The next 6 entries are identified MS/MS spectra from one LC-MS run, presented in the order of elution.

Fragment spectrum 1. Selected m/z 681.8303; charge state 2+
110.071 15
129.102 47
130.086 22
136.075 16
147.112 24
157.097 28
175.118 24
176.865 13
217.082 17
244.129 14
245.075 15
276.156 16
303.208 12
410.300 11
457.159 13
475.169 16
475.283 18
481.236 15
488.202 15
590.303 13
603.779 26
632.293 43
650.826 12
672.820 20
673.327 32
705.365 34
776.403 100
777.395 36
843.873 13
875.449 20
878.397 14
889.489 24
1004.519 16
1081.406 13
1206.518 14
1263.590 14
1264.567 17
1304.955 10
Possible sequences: {"VGSDEVWDKAEK": "secure"}
Chemical formula: C59H91N15O22; Theoretical neutral mass: 1361.6463 Da; Share of listed intensity explained: 61%; Measured neutral mass: 1361.646 Da
Fragment assignments:
y6: 776.403
a2: 129.102
y11^2: 632.293
precursor-17^2: 673.327
b2: 157.097
y10^2: 603.779
y1: 147.112
y1-17: 130.086
y7: 875.449
precursor-18^2: 672.820
y4: 475.283
int(DE-28): 217.082
y2: 276.156
y8: 1004.519
int(DE): 245.075
b5: 488.202
b3: 244.129
y11: 1263.590
y5: 590.303

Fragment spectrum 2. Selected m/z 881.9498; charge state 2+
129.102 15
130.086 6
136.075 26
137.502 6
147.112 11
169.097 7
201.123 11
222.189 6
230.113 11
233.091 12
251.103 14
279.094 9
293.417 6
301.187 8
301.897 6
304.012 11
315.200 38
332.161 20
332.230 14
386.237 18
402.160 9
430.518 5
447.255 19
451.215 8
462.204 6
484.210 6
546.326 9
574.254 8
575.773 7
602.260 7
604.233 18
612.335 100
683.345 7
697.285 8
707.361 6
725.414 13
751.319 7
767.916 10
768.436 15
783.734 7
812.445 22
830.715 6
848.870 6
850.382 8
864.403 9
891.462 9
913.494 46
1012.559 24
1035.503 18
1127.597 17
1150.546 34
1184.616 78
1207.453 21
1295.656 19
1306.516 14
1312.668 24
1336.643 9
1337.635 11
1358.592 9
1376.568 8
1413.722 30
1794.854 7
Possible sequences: {"YSVTQGDVTSLPEAPAK": "secure"}
Chemical formula: C77H123N19O28; Theoretical neutral mass: 1761.8785 Da; Share of listed intensity explained: 61%; Measured neutral mass: 1761.885 Da
Fragment assignments:
y6: 612.335
y12: 1184.616
y9: 913.494
y3: 315.200
y14: 1413.722
imm(Y): 136.075
y10: 1012.559
y13: 1312.668
y8: 812.445
b3-18: 332.161
y4: 386.237
y11: 1127.597
y1-18: 129.102
b2: 251.103
y7: 725.414
b2-18: 233.091
int(TQ): 230.113
y2-17: 201.123
y1: 147.112
int(TQGD): 402.160
b4: 451.215
b8: 850.382
b7: 751.319
int(AP): 169.097
y1-17: 130.086
y14^2: 707.361

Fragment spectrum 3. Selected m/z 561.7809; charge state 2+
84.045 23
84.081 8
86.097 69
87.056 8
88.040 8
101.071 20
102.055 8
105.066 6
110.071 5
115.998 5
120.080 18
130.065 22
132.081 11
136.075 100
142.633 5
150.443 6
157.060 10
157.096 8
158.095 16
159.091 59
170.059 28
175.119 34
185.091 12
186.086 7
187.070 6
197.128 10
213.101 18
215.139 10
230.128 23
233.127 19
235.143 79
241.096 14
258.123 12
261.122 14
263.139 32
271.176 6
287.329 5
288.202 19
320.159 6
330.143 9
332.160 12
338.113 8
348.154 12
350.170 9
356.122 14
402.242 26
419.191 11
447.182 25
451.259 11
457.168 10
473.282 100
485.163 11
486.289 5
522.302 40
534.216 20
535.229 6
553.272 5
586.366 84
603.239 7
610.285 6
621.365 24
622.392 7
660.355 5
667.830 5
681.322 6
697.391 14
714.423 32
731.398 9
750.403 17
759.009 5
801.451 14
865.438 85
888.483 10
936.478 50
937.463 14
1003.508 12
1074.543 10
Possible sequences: {"WADEVAYLR": "secure"}
Chemical formula: C52H75N13O15; Theoretical neutral mass: 1121.5506 Da; Share of listed intensity explained: 40%; Measured neutral mass: 1121.547 Da
Fragment assignments:
imm(Y): 136.075
y7: 865.438
imm(L/I): 86.097
imm(W): 159.091
y8: 936.478
y4: 522.302
y1: 175.119
y5: 621.365
a2: 230.128
imm(E-18): 84.045
y2: 288.202
y6: 750.403
y1-17: 158.095
b2: 258.123
y3: 451.259
imm(D): 88.040
imm(E): 102.055
y2-17: 271.176
precursor-17^2: 553.272

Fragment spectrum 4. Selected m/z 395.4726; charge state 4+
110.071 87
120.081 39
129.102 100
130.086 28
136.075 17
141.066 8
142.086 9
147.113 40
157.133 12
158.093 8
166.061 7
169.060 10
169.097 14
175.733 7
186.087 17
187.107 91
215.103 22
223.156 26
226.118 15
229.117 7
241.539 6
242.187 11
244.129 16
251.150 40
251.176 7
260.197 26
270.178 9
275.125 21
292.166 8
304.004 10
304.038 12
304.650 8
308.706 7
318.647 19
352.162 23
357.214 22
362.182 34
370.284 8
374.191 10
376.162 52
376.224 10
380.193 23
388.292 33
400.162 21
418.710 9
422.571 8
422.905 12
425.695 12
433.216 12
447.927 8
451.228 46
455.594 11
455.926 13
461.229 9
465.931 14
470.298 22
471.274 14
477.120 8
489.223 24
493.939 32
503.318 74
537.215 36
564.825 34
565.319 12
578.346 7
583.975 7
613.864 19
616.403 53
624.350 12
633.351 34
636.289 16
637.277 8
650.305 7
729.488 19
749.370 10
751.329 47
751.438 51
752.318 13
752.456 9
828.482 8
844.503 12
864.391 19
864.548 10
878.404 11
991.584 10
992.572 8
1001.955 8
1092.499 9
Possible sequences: {"VDVHHFDLLDKLK": "secure"}
Chemical formula: C73H115N19O20; Theoretical neutral mass: 1577.8566 Da; Share of listed intensity explained: 58%; Measured neutral mass: 1577.861 Da
Fragment assignments:
y1-18: 129.102
a2: 187.107
imm(H): 110.071
y4: 503.318
y5: 616.403
b4: 451.228
y1: 147.113
imm(F): 120.081
y9^2: 564.825
y10^2: 633.351
y3: 388.292
y12^3: 493.939
y1-17: 130.086
y2: 260.197
int(DVHH): 489.223
int(DVH): 352.162
int(LDK): 357.214
b2: 215.103
int(LLDK): 470.298
int(HH): 275.125
int(HFD): 400.162
y6: 729.488
int(DK): 244.129
b4^2: 226.118
y11^3 iso1: 455.926
y10-18^2: 624.350
y10^3 iso1: 422.905
b7^2: 425.695
b4-18: 433.216
y11^3: 455.594
y2-18: 242.187
y8: 991.584
int(VHH): 374.191
y10^3: 422.571
y3-18: 370.284
int(DL): 229.117
y5^2: 308.706

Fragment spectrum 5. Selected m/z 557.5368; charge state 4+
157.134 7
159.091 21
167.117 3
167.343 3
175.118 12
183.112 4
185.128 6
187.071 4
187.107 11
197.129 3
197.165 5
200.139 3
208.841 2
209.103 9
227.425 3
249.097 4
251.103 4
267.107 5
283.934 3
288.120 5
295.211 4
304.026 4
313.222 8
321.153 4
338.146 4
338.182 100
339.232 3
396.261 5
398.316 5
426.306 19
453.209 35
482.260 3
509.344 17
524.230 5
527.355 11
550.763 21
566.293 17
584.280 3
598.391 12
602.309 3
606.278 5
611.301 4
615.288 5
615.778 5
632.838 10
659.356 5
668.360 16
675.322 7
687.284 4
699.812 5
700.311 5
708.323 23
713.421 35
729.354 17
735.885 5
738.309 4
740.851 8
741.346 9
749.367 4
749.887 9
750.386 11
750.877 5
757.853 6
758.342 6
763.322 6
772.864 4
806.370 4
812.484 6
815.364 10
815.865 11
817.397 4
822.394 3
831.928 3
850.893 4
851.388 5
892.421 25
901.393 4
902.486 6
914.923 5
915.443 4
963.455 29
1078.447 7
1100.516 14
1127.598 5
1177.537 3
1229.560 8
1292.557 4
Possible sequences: {"KALLTADVWEHAYYIDYR": "secure"}
Chemical formula: C105H151N25O29; Theoretical neutral mass: 2226.1110 Da; Share of listed intensity explained: 77%; Measured neutral mass: 2226.118 Da
Fragment assignments:
y2: 338.182
y3: 453.209
b7: 713.421
y7: 963.455
y6: 892.421
y10^2: 708.323
y8^2: 550.763
imm(W): 159.091
b4: 426.306
y5: 729.354
y4: 566.293
b5-18: 509.344
b12^2: 668.360
y8: 1100.516
b6: 598.391
y1: 175.118
b5: 527.355
y12^2 iso1: 815.865
b13^2 iso1: 750.386
y12^2: 815.364
b11^2: 632.838
b13^2: 749.887
int(HA): 209.103
b3: 313.222
y9: 1229.560
int(AL-28): 157.134
int(AL): 185.128
b8: 812.484
y11^2: 757.853
int(EH): 267.107
b12-18^2: 659.356
y10-17^2 iso1: 700.311
y9-18^2: 606.278
y13^2 iso1: 851.388
y10-17^2: 699.812
b10: 1127.598
int(TAD): 288.120
y9^2: 615.288
int(EH-18): 249.097
b2-17: 183.112
y2-17: 321.153
b3-18: 295.211
y13^2: 850.893
int(EHA): 338.146
y12-18^2: 806.370
int(AD): 187.071
b2: 200.139

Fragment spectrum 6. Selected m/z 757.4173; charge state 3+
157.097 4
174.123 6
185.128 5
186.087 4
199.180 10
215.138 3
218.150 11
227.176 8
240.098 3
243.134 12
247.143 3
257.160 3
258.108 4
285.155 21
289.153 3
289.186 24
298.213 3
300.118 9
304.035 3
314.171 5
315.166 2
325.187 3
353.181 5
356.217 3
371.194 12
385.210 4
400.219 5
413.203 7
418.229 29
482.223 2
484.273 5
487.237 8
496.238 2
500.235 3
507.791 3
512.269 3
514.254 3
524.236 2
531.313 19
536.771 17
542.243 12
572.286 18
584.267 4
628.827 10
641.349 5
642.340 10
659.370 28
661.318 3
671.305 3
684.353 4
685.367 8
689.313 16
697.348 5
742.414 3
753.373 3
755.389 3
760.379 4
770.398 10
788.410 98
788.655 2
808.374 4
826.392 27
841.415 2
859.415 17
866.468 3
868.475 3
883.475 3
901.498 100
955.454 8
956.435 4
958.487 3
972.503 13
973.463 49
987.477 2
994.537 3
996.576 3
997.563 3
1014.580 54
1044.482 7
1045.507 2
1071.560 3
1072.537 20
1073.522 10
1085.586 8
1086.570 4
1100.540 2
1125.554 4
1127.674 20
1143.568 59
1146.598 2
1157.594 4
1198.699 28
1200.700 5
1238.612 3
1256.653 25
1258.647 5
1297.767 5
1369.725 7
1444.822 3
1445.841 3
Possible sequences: {"VGQPSDLEFVALLLEQIEAAK": "secure"}
Chemical formula: C103H168N24O33; Theoretical neutral mass: 2269.2206 Da; Share of listed intensity explained: 79%; Measured neutral mass: 2269.230 Da
Fragment assignments:
y8: 901.498
y7: 788.410
b11: 1143.568
y9: 1014.580
b9: 973.463
y4: 418.229
y6: 659.370
y11: 1198.699
b8: 826.392
b12: 1256.653
y3: 289.186
b3: 285.155
y10: 1127.674
b10: 1072.537
y5: 531.313
int(PSDLEF): 689.313
int(LE): 243.134
int(PSDLE): 542.243
int(LEQ): 371.194
y2: 218.150
y6-17: 642.340
y7-18: 770.398
int(LL-28): 199.180
int(PSD): 300.118
int(LL): 227.176
b9-18: 955.454
int(PSDL): 413.203
b13: 1369.725
int(LEQ-18): 353.181
int(IEA): 314.171
y12: 1297.767
y4-18: 400.219
int(LLEQ): 484.273
b7: 697.348
int(AL): 185.128
b11-18: 1125.554
int(EQ): 258.108
b2: 157.097
b9-17: 956.435
b6: 584.267
int(GQ): 186.087
b8-18: 808.374
int(IEAA): 385.210
int(ALL): 298.213
int(LE-28): 215.138
y8-18: 883.475
a3: 257.160
int(EQ-18): 240.098
int(EQIE): 500.235
int(LLE): 356.217
y13: 1444.822
int(FV): 247.143
y9^2: 507.791
y9-18: 996.576
y9-17: 997.563

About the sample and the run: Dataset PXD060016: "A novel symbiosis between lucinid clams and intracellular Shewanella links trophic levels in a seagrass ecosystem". Metaproteomic study of gill tissue from the lucinid clam Loripes orbiculatus collected in intertidal seagrass meadows at two sites, characterising the sulfur-oxidizing symbiont and a novel intracellular Shewanella symbiont. Twenty specimens (10 per site) were analysed. Sample conditions: organism: Loripes orbiculatus with symbionts (Candidatus Thiodiazotropha taylori, Shewanella sp.); material: gill tissue; setting: intertidal seagrass sediment. Peptides were generated by digestion with trypsin. Acquisition details: instrument Q Exactive HF, fragmentation HCD.